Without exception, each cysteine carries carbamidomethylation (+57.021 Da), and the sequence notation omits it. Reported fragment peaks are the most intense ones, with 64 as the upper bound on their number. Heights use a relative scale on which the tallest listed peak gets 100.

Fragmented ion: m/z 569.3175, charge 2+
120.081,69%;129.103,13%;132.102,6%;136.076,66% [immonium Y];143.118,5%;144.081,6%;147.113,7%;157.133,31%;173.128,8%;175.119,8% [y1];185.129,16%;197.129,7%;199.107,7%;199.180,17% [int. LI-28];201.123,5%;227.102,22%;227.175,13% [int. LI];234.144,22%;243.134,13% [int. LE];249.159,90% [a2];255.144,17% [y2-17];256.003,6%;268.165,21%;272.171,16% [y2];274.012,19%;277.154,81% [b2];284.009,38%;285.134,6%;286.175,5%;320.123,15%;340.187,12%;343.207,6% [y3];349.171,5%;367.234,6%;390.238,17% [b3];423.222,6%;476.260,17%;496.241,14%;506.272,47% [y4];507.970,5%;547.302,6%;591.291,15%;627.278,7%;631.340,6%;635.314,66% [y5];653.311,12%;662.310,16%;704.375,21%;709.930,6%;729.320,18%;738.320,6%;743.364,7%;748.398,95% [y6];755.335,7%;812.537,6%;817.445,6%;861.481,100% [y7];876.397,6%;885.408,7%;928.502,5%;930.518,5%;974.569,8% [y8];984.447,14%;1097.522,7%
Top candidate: YLILEYAPR (0.99)
Mods: none; Formula: C55H84N12O14; Theoretical neutral mass: 1136.6230 Da; Share of listed intensity explained: 53%; Measured neutral mass: 1136.620 Da

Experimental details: Species sampled: Homo sapiens. These are HCD spectra.